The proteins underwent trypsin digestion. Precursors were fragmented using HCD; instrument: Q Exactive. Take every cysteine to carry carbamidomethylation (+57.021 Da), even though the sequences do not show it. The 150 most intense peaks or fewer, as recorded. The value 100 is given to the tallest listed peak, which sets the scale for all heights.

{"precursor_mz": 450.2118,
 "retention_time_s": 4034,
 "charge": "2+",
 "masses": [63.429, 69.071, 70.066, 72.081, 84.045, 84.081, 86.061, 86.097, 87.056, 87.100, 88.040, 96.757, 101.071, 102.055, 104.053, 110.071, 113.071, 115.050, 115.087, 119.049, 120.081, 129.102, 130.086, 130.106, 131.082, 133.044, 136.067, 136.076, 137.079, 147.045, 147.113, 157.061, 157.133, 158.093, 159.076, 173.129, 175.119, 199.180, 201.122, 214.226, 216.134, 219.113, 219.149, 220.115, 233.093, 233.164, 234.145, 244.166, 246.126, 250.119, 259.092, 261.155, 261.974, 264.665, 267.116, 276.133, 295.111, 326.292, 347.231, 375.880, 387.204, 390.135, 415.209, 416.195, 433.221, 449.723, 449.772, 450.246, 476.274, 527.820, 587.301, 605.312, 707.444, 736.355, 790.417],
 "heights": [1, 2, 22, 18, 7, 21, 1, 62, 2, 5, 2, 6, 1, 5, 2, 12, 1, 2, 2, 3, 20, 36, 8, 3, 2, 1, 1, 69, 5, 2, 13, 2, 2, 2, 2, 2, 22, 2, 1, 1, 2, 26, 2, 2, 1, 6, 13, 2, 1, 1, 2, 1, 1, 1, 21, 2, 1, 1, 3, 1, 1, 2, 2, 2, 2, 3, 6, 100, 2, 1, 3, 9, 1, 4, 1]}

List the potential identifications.
YMEEISK
Probability: 99%

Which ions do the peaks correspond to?
y1 147.113; y2 234.145; y3 347.231; y4 476.274; y5 605.312; y6 736.355; b2 295.111; y1-H2O 129.102; y1-NH3 130.086; y2-H2O 216.134; y5-H2O 587.301; a2 267.116; int IS-CO 173.129; int IS 201.122; int EE 259.092; int MEE 390.135; imm E-H2O 84.045; imm K-NH3 84.081; imm L/I 86.097; imm E 102.055; imm M 104.053; imm Y 136.076; imm L/I 13C 87.100; y1-H2O 13C 130.106; imm Y 13C 137.079

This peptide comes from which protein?
HMG box domain-containing protein (TRIADDRAFT_56397, B3RY09, Trichoplax adhaerens), residues 123 to 129.